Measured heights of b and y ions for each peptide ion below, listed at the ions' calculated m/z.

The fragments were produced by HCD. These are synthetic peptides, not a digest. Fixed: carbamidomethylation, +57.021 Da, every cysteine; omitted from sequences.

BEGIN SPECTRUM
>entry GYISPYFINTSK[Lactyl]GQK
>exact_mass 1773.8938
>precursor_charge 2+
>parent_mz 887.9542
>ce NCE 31
(147.113 40) "y1+",(221.092 100) "b2+",(275.171 1) "y2+",(332.193 26) "y3+",(334.176 58) "b3+",(421.208 39) "b4+",(518.261 3) "b5+",(532.309 15) "y4+"
(619.341 22) "y5+",(677.854 9) "y11++",(681.324 1) "b6+",(721.370 23) "y12++",(828.393 1) "b7+",(834.432 49) "y7+",(859.443 1) "y14++",(941.477 1) "b8+"
(947.516 42) "y8+",(1094.584 42) "y9+",(1156.567 1) "b10+",(1257.647 10) "y10+",(1354.700 34) "y11+",(1441.732 27) "y12+",(1443.715 14) "b12+"
END SPECTRUM

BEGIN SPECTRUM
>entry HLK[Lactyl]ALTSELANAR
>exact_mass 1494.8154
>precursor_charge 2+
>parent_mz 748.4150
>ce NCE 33
(175.119 8) "y1+",(246.156 2) "y2+",(251.150 60) "b2+",(360.199 2) "y3+",(431.236 3) "y4+",(451.266 14) "b3+",(522.303 12) "b4+",(544.320 10) "y5+"
(635.388 7) "b5+",(673.363 4) "y6+",(679.886 2) "y12++",(736.435 2) "b6+",(760.395 10) "y7+",(861.442 29) "y8+",(952.510 3) "b8+",(974.527 25) "y9+"
(1045.564 57) "y10+",(1065.594 1) "b9+",(1245.680 100) "y11+",(1358.764 24) "y12+"
END SPECTRUM

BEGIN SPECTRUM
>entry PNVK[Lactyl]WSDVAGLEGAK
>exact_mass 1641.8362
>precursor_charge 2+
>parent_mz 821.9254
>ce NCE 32
(147.113 45) "y1+",(212.103 100) "b2+",(218.150 16) "y2+",(275.171 29) "y3+",(311.171 76) "b3+",(404.214 25) "y4+",(499.751 2) "b8++",(511.287 63) "b4+"
(517.298 4) "y5+",(574.320 19) "y6+",(620.322 14) "b11++",(645.357 32) "y7+",(666.843 9) "y12++",(684.843 1) "b12++",(697.367 20) "b5+",(713.354 6) "b13++"
(744.425 20) "y8+",(773.399 4) "y14++",(784.399 4) "b6+",(859.452 25) "y9+",(946.484 57) "y10+",(998.494 11) "b8+",(1069.531 4) "b9+",(1126.553 2) "b10+"
(1132.563 90) "y11+",(1332.679 31) "y12+",(1368.679 2) "b12+",(1431.748 19) "y13+",(1545.791 2) "y14+"
END SPECTRUM

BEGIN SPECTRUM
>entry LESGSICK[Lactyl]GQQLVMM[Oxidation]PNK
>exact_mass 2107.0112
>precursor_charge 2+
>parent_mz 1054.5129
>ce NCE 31
(147.113 9) "y1+",(243.134 12) "b2+",(261.156 9) "y2+",(330.166 2) "b3+",(358.208 100) "y3+",(387.187 9) "b4+",(474.219 21) "b5+",(502.740 21) "b9++"
(505.244 52) "y4+",(587.304 18) "b6+",(630.798 3) "b11++",(636.284 51) "y5+",(681.349 2) "y11++",(735.353 27) "y6+",(848.437 12) "y7+",(976.495 10) "y8+"
(1004.472 2) "b9+",(1104.554 1) "y9+",(1161.575 30) "y10+",(1361.692 6) "y11+",(1778.860 1) "y15+"
END SPECTRUM

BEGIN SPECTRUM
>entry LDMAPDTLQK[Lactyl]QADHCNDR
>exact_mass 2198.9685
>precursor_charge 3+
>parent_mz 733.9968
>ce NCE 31
(175.119 54) "y1+",(229.118 100) "b2+",(290.146 7) "y2+",(360.159 68) "b3+",(431.196 9) "b4+",(728.833 5) "y11++",(744.323 3) "b7+",(898.901 1) "b15++"
(985.466 2) "b9+"
END SPECTRUM

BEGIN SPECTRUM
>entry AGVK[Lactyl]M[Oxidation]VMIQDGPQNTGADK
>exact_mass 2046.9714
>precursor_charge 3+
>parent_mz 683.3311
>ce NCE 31
(129.066 16) "b2+",(147.113 99) "y1+",(246.127 1) "y5++",(337.681 6) "b6++",(390.198 16) "y4+",(415.704 35) "y8++",(428.250 6) "b4+",(444.215 26) "y9++"
(491.246 21) "y5+",(501.728 4) "y10++",(575.286 34) "b5+",(605.289 28) "y6+",(674.354 100) "b6+",(733.348 9) "y7+",(805.395 40) "b7+",(830.400 14) "y8+"
(858.408 10) "b16++",(887.422 32) "y9+",(951.440 7) "b18++",(1002.449 47) "y10+",(1046.537 6) "b9+",(1473.700 2) "y14+"
END SPECTRUM

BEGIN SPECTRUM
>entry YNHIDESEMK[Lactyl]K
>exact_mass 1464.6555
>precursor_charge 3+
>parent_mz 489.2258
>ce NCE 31
(147.113 100) "y1+",(239.638 12) "y3++",(278.114 4) "b2+",(322.145 15) "b5++",(347.229 57) "y2+",(386.667 3) "b6++",(415.172 45) "b3+",(478.269 79) "y3+"
(560.224 1) "b9++",(594.782 2) "y9++",(607.312 37) "y4+",(643.283 31) "b5+",(651.803 1) "y10++",(694.344 31) "y5+",(772.326 47) "b6+",(823.387 9) "y6+"
(859.358 5) "b7+",(938.414 11) "y7+",(1051.498 15) "y8+"
END SPECTRUM

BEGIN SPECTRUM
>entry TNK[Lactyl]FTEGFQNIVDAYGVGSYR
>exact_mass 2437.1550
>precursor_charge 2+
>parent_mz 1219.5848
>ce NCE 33
(175.119 44) "y1+",(216.098 19) "b2+",(338.182 12) "y2+",(416.214 93) "b3+",(482.236 41) "y4+",(638.326 43) "y6+",(801.389 16) "y7+",(872.426 100) "y8+"
(987.453 49) "y9+",(1086.521 43) "y10+",(1199.605 27) "y11+",(1313.648 34) "y12+",(1441.707 23) "y13+",(1645.797 46) "y15+",(1774.839 13) "y16+",(1875.887 16) "y17+"
END SPECTRUM

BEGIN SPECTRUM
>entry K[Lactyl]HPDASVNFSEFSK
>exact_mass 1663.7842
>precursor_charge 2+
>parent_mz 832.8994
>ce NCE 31
(147.113 16) "y1+",(234.145 7) "y2+",(338.182 100) "b2+",(381.213 10) "y3+",(435.235 1) "b3+",(510.256 4) "y4+",(534.759 1) "b9++",(550.262 1) "b4+"
(578.275 2) "b10++",(597.288 6) "y5+",(615.786 1) "y11++",(621.299 1) "b5+",(642.796 1) "b11++",(664.312 1) "y12++",(708.331 1) "b6+",(716.331 1) "b12++"
(732.841 3) "y13++",(744.356 3) "y6+",(807.400 3) "b7+",(858.399 6) "y7+",(921.442 3) "b8+",(957.468 2) "y8+",(1044.500 7) "y9+",(1068.511 1) "b9+"
(1115.537 5) "y10+",(1155.543 1) "b10+",(1230.564 6) "y11+",(1284.585 6) "b11+",(1327.616 40) "y12+",(1431.654 1) "b12+",(1464.675 1) "y13+"
END SPECTRUM

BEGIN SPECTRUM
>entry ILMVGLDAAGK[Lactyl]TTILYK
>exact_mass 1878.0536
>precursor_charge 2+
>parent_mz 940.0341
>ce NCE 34
(147.113 16) "y1+",(227.175 100) "b2+",(310.176 13) "y2+",(358.216 23) "b3+",(423.260 20) "y3+",(514.306 4) "b5+",(536.344 8) "y4+",(637.392 8) "y5+"
(738.440 13) "y6+",(938.556 4) "y7+",(995.577 26) "y8+",(1066.614 20) "y9+",(1137.651 20) "y10+",(1252.678 23) "y11+",(1365.762 6) "y12+",(1422.784 26) "y13+"
(1521.852 6) "y14+"
END SPECTRUM